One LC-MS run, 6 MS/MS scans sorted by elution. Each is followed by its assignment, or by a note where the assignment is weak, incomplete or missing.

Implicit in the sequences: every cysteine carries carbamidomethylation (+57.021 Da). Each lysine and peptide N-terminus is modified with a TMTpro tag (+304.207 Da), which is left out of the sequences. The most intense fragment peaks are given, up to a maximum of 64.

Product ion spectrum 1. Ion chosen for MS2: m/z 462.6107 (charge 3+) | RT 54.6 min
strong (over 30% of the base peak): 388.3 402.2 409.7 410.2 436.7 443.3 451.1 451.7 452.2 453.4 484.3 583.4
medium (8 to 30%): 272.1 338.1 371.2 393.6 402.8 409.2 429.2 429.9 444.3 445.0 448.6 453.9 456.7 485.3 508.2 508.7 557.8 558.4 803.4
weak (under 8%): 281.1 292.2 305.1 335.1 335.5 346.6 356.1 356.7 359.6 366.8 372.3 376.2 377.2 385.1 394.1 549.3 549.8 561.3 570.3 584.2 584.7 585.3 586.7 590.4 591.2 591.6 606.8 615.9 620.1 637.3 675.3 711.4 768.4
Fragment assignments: -
ID: not identified

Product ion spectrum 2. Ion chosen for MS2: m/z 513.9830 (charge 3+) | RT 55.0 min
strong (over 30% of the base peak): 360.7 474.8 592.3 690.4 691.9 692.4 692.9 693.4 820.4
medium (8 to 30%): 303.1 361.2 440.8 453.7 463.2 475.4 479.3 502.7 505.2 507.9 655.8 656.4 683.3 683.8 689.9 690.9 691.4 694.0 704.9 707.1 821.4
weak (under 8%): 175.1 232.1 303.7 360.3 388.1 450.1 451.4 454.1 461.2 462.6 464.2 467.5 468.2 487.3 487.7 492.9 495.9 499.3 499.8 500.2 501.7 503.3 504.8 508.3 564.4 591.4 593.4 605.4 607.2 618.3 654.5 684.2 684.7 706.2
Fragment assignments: 175.1 = y1 +R, 360.7 = y3++ +LK, 474.8 = y5++ +LD, 463.2 = b2 +TG, 592.3 = b3 +E, 820.4 = b5 +LD, 683.8 = b7++ +LK, 464.2 = b2 isotope, 593.4 = b3 isotope, 821.4 = b5 isotope
ID: TGELDLKR
Confidence in the match: 60%
Not ruled out: something unlisted - 40%

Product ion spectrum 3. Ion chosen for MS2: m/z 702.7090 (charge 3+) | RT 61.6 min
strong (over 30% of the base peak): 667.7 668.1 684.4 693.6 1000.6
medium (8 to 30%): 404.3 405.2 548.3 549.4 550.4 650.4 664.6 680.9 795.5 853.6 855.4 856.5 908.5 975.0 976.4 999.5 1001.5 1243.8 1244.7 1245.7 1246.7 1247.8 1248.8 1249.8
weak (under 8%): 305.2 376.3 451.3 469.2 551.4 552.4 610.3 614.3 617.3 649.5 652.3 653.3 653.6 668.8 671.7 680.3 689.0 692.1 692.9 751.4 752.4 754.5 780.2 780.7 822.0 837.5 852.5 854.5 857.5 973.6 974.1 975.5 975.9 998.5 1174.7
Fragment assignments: -
ID: unassigned

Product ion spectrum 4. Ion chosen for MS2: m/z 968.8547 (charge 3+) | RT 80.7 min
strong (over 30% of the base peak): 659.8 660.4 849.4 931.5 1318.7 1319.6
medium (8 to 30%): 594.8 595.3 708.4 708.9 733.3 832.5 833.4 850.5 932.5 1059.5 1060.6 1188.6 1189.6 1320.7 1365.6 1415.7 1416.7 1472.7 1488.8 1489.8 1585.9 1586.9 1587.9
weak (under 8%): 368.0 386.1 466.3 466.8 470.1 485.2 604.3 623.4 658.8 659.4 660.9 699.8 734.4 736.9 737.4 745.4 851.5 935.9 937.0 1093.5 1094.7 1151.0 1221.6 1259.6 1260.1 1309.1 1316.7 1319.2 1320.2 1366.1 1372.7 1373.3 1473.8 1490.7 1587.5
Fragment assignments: -
ID: no peptide assigned

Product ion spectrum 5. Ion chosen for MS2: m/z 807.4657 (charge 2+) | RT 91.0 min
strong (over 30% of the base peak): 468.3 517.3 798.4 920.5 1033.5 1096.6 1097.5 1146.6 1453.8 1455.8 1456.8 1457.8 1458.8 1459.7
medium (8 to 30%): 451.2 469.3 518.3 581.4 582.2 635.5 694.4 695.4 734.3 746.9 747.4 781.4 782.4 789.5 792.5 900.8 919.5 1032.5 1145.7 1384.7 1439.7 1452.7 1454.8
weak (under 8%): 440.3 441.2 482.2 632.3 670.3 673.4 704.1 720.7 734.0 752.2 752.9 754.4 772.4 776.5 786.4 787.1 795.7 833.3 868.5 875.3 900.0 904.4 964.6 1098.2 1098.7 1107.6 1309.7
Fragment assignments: -
ID: no reliable match

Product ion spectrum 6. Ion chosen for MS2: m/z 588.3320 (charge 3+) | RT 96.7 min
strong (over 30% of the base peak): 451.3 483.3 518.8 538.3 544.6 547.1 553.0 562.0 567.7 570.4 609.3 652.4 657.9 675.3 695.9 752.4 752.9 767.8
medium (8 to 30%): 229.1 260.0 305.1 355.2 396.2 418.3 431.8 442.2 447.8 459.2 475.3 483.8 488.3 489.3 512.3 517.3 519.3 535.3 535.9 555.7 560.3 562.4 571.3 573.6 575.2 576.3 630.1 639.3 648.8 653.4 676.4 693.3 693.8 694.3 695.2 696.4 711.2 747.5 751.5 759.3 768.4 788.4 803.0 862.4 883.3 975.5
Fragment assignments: -
ID: no reliable match

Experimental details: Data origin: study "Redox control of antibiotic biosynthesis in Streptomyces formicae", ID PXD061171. Sample source (organism): Streptomyces formicae. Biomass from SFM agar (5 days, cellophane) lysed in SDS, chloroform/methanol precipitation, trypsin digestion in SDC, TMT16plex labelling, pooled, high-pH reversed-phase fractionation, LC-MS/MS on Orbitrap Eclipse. The sample: material: whole-cell biomass; medium: SFM agar; time: 5 days growth. Protease: trypsin. Note that the data were acquired on Orbitrap Eclipse with CID fragmentation. Fragment m/z values are accurate only to about 0.5.